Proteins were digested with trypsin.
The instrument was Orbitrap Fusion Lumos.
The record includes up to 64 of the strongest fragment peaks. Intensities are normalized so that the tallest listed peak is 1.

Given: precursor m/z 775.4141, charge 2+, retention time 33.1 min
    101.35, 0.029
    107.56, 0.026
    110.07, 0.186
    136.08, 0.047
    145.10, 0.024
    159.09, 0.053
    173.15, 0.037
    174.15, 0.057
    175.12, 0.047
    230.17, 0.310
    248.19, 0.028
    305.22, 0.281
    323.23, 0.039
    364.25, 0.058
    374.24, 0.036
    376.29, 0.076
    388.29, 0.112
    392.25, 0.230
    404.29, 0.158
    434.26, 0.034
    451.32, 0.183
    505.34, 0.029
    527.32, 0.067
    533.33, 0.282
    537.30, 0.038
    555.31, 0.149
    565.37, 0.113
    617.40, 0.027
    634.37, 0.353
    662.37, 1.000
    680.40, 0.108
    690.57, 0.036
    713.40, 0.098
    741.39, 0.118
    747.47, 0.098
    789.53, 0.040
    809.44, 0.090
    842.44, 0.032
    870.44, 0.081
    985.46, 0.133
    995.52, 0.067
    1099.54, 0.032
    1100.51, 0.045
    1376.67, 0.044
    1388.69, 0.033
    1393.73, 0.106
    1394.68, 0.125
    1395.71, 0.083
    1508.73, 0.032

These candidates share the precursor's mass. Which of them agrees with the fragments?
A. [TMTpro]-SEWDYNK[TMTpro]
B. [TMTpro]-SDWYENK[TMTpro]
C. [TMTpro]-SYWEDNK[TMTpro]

[TMTpro]-SYWEDNK[TMTpro] (C).

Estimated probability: 99%
Peak labels: 136.08 = Imm-Y, 159.09 = Imm-W, 305.22 = intact tag, 364.25 = a1, 392.25 = b1, 451.32 = y1, 527.32 = a2, 537.30 = b2-18, 555.31 = b2, 565.37 = y2, 680.40 = y3, 713.40 = a3, 741.39 = b3, 809.44 = y4, 842.44 = a4, 870.44 = b4, 985.46 = b5, 995.52 = y5